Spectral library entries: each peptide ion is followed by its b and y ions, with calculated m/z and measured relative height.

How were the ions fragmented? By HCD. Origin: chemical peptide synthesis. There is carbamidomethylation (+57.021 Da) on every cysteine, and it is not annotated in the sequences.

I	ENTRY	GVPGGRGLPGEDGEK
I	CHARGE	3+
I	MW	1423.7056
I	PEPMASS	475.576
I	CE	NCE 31
| MZ | abundance | label |
| ---: | ---: | ---: |
| 147.113 | 142 | y1 |
| 157.097 | 120 | b2 |
| 254.150 | 5 | b3 |
| 276.155 | 16 | y2 |
| 333.177 | 187 | y3 |
| 366.164 | 217 | y7²⁺ |
| 448.204 | 70 | y4 |
| 557.778 | 53 | y11²⁺ |
| 581.315 | 12 | b7 |
| 586.289 | 628 | y12²⁺ |
| 634.268 | 88 | y6 |
| 634.815 | 1000 | y13²⁺ |
| 694.399 | 8 | b8 |
| 731.321 | 149 | y7 |
| 901.426 | 9 | y9 |

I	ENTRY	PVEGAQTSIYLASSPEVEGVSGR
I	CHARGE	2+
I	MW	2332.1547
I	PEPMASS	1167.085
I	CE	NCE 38
| MZ | abundance | label |
| ---: | ---: | ---: |
| 175.119 | 289 | y1 |
| 197.128 | 747 | b2 |
| 232.140 | 131 | y2 |
| 319.172 | 242 | y3 |
| 326.171 | 768 | b3 |
| 383.193 | 415 | b4 |
| 418.241 | 70 | y4 |
| 454.230 | 372 | b5 |
| 475.262 | 1000 | y5 |
| 582.288 | 332 | b6 |
| 604.305 | 212 | y6 |
| 683.336 | 116 | b7 |
| 703.373 | 431 | y7 |
| 770.368 | 114 | b8 |
| 832.416 | 54 | y8 |
| 883.452 | 37 | b9 |
| 929.469 | 652 | y9 |
| 1016.501 | 356 | y10 |
| 1103.533 | 658 | y11 |
| 1174.570 | 755 | y12 |
| 1287.654 | 582 | y13 |
| 1450.717 | 856 | y14 |
| 1563.801 | 214 | y15 |
| 1650.833 | 277 | y16 |
| 1751.881 | 155 | y17 |
| 1879.940 | 57 | y18 |

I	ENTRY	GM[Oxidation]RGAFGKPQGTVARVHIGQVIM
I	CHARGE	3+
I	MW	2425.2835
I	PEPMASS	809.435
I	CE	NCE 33
| MZ | abundance | label |
| ---: | ---: | ---: |
| 150.058 | 326 | y1 |
| 263.142 | 742 | y2 |
| 693.314 | 412 | b7 |
| 803.448 | 713 | y15²⁺ |
| 815.436 | 462 | b16²⁺ |
| 821.409 | 669 | b8 |
| 883.965 | 1000 | b17²⁺ |
| 969.018 | 690 | b19²⁺ |
| 969.541 | 809 | y18²⁺ |
| 1033.047 | 954 | b20²⁺ |
| 1082.581 | 444 | b21²⁺ |

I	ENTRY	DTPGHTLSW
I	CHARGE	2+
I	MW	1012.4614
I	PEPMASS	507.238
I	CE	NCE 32
| MZ | abundance | label |
| ---: | ---: | ---: |
| 205.097 | 947 | y1 |
| 217.082 | 532 | b2 |
| 292.129 | 1000 | y2 |
| 399.201 | 688 | y7²⁺ |
| 405.213 | 28 | y3 |
| 449.725 | 8 | y8²⁺ |
| 508.215 | 63 | b5 |
| 609.263 | 76 | b6 |
| 643.320 | 118 | y5 |
| 700.341 | 84 | y6 |
| 722.347 | 65 | b7 |
| 797.394 | 906 | y7 |
| 809.379 | 83 | b8 |

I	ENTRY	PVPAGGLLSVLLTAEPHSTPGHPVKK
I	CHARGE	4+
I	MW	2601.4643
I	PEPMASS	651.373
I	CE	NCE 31
| MZ | abundance | label |
| ---: | ---: | ---: |
| 147.113 | 70 | y1 |
| 197.128 | 371 | b2 |
| 275.208 | 59 | y2 |
| 294.181 | 25 | b3 |
| 365.218 | 18 | b4 |
| 422.240 | 14 | b5 |
| 471.329 | 178 | y4 |
| 479.261 | 83 | b6 |
| 495.932 | 33 | y14³⁺ |
| 533.626 | 41 | y15³⁺ |
| 544.304 | 43 | y10²⁺ |
| 571.321 | 31 | y16³⁺ |
| 592.345 | 361 | b7 |
| 592.830 | 483 | y11²⁺ |
| 657.352 | 92 | y12²⁺ |
| 692.870 | 332 | y13²⁺ |
| 705.429 | 100 | b8 |
| 743.394 | 921 | y14²⁺ |
| 762.462 | 117 | y7 |
| 792.461 | 197 | b9 |
| 799.936 | 1000 | y15²⁺ |
| 802.788 | 235 | y24³⁺ |
| 856.478 | 602 | y16²⁺ |
| 863.510 | 43 | y8 |
| 891.530 | 169 | b10 |
| 906.012 | 124 | y17²⁺ |
| 949.528 | 204 | y18²⁺ |
| 950.542 | 136 | y9 |
| 1004.614 | 73 | b11 |
| 1006.070 | 56 | y19²⁺ |
| 1119.634 | 27 | y22²⁺ |
| 1155.152 | 23 | y23²⁺ |
| 1184.653 | 120 | y11 |

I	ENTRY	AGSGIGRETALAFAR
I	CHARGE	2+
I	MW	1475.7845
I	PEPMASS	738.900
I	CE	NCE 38
| MZ | abundance | label |
| ---: | ---: | ---: |
| 129.066 | 97 | b2 |
| 175.119 | 1000 | y1 |
| 216.098 | 60 | b3 |
| 246.156 | 139 | y2 |
| 273.119 | 272 | b4 |
| 386.203 | 60 | b5 |
| 393.224 | 146 | y3 |
| 415.212 | 58 | b9²⁺ |
| 450.730 | 69 | b10²⁺ |
| 464.262 | 206 | y4 |
| 507.272 | 55 | b11²⁺ |
| 517.791 | 24 | y9²⁺ |
| 542.791 | 25 | b12²⁺ |
| 546.301 | 66 | y10²⁺ |
| 577.346 | 139 | y5 |
| 599.326 | 109 | b7 |
| 602.844 | 28 | y11²⁺ |
| 616.325 | 9 | b13²⁺ |
| 631.354 | 80 | y12²⁺ |
| 648.383 | 191 | y6 |
| 674.870 | 60 | y13²⁺ |
| 703.381 | 35 | y14²⁺ |
| 728.369 | 47 | b8 |
| 749.430 | 327 | y7 |
| 829.416 | 75 | b9 |
| 878.473 | 323 | y8 |
| 900.453 | 293 | b10 |
| 1013.537 | 191 | b11 |
| 1084.575 | 384 | b12 |
| 1091.596 | 11 | y10 |
| 1231.643 | 106 | b13 |
| 1302.680 | 71 | b14 |

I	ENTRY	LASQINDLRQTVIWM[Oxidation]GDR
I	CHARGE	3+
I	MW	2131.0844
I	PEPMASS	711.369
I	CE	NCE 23
| MZ | abundance | label |
| ---: | ---: | ---: |
| 175.119 | 35 | y1 |
| 185.128 | 354 | b2 |
| 272.160 | 72 | b3 |
| 340.645 | 57 | y5²⁺ |
| 347.167 | 59 | y3 |
| 397.187 | 92 | y6²⁺ |
| 400.219 | 118 | b4 |
| 446.721 | 15 | y7²⁺ |
| 494.203 | 69 | y4 |
| 506.283 | 39 | b9²⁺ |
| 513.303 | 90 | b5 |
| 570.312 | 47 | b10²⁺ |
| 620.836 | 197 | b11²⁺ |
| 627.346 | 25 | b6 |
| 639.325 | 80 | y10²⁺ |
| 670.370 | 181 | b12²⁺ |
| 680.282 | 306 | y5 |
| 695.867 | 302 | y11²⁺ |
| 726.912 | 72 | b13²⁺ |
| 742.373 | 50 | b7 |
| 753.380 | 88 | y12²⁺ |
| 793.366 | 525 | y6 |
| 810.402 | 674 | y13²⁺ |
| 819.952 | 15 | b14²⁺ |
| 855.457 | 10 | b8 |
| 866.944 | 577 | y14²⁺ |
| 892.435 | 113 | y7 |
| 921.980 | 9 | b16²⁺ |
| 930.973 | 194 | y15²⁺ |
| 974.489 | 1000 | y16²⁺ |
| 979.494 | 13 | b17²⁺ |
| 993.482 | 28 | y8 |
| 1010.007 | 258 | y17²⁺ |
| 1011.558 | 16 | b9 |
| 1121.541 | 23 | y9 |
| 1139.617 | 8 | b10 |
| 1240.664 | 13 | b11 |
| 1339.733 | 36 | b12 |
| 1452.817 | 20 | b13 |

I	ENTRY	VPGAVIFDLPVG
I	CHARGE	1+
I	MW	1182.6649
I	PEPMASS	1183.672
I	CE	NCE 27
| MZ | abundance | label |
| ---: | ---: | ---: |
| 197.128 | 83 | b2 |
| 254.150 | 16 | b3 |
| 272.160 | 360 | y3 |
| 325.187 | 884 | b4 |
| 385.245 | 88 | y4 |
| 424.255 | 498 | b5 |
| 537.340 | 519 | b6 |
| 647.340 | 36 | y6 |
| 684.408 | 222 | b7 |
| 760.424 | 50 | y7 |
| 799.435 | 927 | b8 |
| 912.519 | 1000 | b9 |
| 1009.572 | 102 | b10 |
| 1084.604 | 47 | y11 |

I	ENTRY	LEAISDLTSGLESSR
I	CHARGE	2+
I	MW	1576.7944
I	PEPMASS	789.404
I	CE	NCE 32
| MZ | abundance | label |
| ---: | ---: | ---: |
| 175.119 | 35 | y1 |
| 243.134 | 561 | b2 |
| 262.151 | 19 | y2 |
| 314.171 | 673 | b3 |
| 349.183 | 86 | y3 |
| 427.255 | 36 | b4 |
| 478.226 | 61 | y4 |
| 514.287 | 12 | b5 |
| 591.310 | 32 | y5 |
| 629.314 | 57 | b6 |
| 648.331 | 143 | y6 |
| 735.363 | 279 | y7 |
| 742.398 | 10 | b7 |
| 836.411 | 435 | y8 |
| 949.495 | 301 | y9 |
| 1064.522 | 274 | y10 |
| 1151.554 | 1000 | y11 |
| 1264.638 | 189 | y12 |
| 1335.675 | 220 | y13 |
| 1464.718 | 20 | y14 |

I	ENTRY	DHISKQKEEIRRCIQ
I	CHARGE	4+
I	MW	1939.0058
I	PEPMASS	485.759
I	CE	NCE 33
| MZ | abundance | label |
| ---: | ---: | ---: |
| 147.076 | 113 | y1 |
| 253.093 | 1000 | b2 |
| 260.160 | 13 | y2 |
| 291.156 | 17 | b5²⁺ |
| 355.185 | 25 | b6²⁺ |
| 366.177 | 238 | b3 |
| 411.224 | 41 | y9³⁺ |
| 419.233 | 37 | b7²⁺ |
| 423.242 | 534 | y6²⁺ |
| 453.209 | 65 | b4 |
| 453.910 | 33 | y10³⁺ |
| 483.754 | 21 | b8²⁺ |
| 487.764 | 133 | y7²⁺ |
| 496.609 | 111 | y11³⁺ |
| 525.619 | 465 | y12³⁺ |
| 548.275 | 68 | b9²⁺ |
| 552.285 | 528 | y8²⁺ |
| 560.958 | 19 | b13³⁺ |
| 563.314 | 666 | y13³⁺ |
| 581.304 | 62 | b5 |
| 598.653 | 11 | b14³⁺ |
| 609.000 | 33 | y14³⁺ |
| 616.332 | 760 | y9²⁺ |
| 680.362 | 291 | y10²⁺ |
| 709.363 | 15 | b6 |
| 744.409 | 81 | y11²⁺ |
| 787.925 | 139 | y12²⁺ |

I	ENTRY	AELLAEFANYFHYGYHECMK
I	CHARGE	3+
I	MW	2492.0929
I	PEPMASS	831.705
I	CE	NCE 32
| MZ | abundance | label |
| ---: | ---: | ---: |
| 147.113 | 128 | y1 |
| 201.087 | 1000 | b2 |
| 278.153 | 39 | y2 |
| 314.171 | 828 | b3 |
| 427.255 | 60 | b4 |
| 438.184 | 171 | y3 |
| 498.292 | 46 | b5 |
| 567.227 | 68 | y4 |
| 824.837 | 59 | y12²⁺ |
| 860.356 | 120 | y13²⁺ |
| 924.370 | 191 | y7 |
| 933.890 | 115 | y14²⁺ |
| 998.411 | 55 | y15²⁺ |
| 1033.930 | 283 | y16²⁺ |
| 1087.434 | 167 | y8 |
| 1090.472 | 157 | y17²⁺ |
| 1224.492 | 122 | y9 |
| 1371.561 | 47 | y10 |

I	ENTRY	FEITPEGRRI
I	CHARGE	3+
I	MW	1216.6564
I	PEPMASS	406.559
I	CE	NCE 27
| MZ | abundance | label |
| ---: | ---: | ---: |
| 132.102 | 94 | y1 |
| 251.166 | 51 | y4²⁺ |
| 277.118 | 111 | b2 |
| 364.214 | 125 | y6²⁺ |
| 414.738 | 446 | y7²⁺ |
| 471.280 | 1000 | y8²⁺ |
| 535.801 | 566 | y9²⁺ |
| 727.421 | 50 | y6 |